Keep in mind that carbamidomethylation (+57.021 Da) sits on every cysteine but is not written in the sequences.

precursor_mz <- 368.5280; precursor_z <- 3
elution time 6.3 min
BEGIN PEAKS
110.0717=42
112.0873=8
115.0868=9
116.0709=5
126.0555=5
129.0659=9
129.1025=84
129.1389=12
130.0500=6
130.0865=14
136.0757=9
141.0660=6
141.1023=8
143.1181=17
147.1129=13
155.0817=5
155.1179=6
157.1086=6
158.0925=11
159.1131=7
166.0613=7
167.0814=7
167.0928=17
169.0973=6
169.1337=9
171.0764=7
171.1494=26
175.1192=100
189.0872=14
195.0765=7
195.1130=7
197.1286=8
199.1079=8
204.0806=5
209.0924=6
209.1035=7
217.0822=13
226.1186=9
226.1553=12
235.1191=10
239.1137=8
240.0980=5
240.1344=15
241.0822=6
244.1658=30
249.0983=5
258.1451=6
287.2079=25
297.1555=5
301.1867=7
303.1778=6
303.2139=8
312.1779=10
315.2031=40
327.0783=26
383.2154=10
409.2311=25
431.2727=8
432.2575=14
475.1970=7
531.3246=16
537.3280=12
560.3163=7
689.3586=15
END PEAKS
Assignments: 175.1192 (y1 +R); 303.1778 (y2 +Q); 431.2727 (y3 +K); 560.3163 (y4 +E); 689.3586 (y5 +E); 157.1086 (y1-18); 158.0925 (y1-17); 171.1494 (a2); 112.0873 (imm R-17)
Top hit: VVSEEEKQR
Probability correct: 55%
Competing matches: SVDLEEQKR - 35%

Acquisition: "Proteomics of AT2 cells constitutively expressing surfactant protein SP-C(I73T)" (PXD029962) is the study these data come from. The material is from Mus musculus. The sample: strain: C57BL/6J; material: isolated lung alveolar type 2 cells; genotype: wild type (WT/CreERT). Enzymatic digestion was performed using trypsin. Tandem mass spectra were obtained on Q Exactive HF by means of HCD fragmentation.